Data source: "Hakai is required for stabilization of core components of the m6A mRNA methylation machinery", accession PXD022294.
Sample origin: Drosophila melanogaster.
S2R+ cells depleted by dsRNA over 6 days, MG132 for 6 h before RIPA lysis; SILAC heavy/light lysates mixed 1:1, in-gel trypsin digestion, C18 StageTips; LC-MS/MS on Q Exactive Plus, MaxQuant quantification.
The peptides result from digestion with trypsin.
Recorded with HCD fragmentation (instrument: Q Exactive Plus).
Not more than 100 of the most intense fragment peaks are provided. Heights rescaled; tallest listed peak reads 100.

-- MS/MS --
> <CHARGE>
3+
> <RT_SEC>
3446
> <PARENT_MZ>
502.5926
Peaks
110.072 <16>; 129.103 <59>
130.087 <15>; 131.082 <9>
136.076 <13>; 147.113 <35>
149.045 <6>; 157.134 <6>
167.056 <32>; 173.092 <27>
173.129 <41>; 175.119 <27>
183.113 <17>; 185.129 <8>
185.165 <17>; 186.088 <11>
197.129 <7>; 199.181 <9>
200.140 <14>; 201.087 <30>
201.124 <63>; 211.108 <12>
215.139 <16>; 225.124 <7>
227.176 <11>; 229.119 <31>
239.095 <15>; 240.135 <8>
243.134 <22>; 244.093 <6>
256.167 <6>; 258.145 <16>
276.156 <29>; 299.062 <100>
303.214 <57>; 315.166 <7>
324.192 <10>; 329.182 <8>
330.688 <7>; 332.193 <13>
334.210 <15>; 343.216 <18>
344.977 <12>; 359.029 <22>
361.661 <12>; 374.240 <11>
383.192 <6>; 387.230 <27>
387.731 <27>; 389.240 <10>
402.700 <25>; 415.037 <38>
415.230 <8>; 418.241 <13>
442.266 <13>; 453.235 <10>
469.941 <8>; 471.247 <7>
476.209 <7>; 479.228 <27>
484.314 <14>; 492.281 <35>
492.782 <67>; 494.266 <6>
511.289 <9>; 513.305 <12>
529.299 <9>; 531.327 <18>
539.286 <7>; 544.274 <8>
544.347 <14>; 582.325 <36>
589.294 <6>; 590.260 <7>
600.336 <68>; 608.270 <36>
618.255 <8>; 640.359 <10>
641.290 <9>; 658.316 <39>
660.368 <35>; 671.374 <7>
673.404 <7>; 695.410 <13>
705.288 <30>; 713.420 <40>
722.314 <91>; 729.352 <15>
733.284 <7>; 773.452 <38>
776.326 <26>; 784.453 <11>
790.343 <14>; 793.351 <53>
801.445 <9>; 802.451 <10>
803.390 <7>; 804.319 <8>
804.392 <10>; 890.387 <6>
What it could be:
1) AKEIASLANEM[+15.9949]NAK (0.99)
Modifications: oxidation on M11
Elemental formula: C62H108N18O23S
Calculated mass: 1504.7555 Da
Explained intensity: 39%
Measured neutral mass: 1504.756 Da
Stretches of unproven order: A1-K2, N12-A13
Matched peaks:
129.103  y1-H2O+
130.087  y1-NH3+
147.113  y1+
183.113  b2-NH3+
200.140  b2+
201.124  y2-NH3+
315.166  y3-NH3+
329.182  b3+
332.193  y3+
361.661  y6++
415.230  y4-CH4SO+
442.266  b4+
479.228  y4+
513.305  b5+
544.274  y5-CH4SO+
582.325  b6-H2O+
589.294  y11++
590.260  y5-H2O+
600.336  b6+
608.270  y5+
658.316  y6-CH4SO+
695.410  b7-H2O+
705.288  y6-NH3+
713.420  b7+
722.314  y6+
729.352  y7-CH4SO+
776.326  y7-NH3+
784.453  b8+
793.351  y7+
Further peaks fit a co-eluting peptide: EVIEIDKR, 2+, precursor 501.28. Ions: y1+ 175.119, b2+ 229.119, y2+ 303.214, y3+ 418.241, b4+ 471.247, y4+ 531.327, y5+ 660.368, y6+ 773.452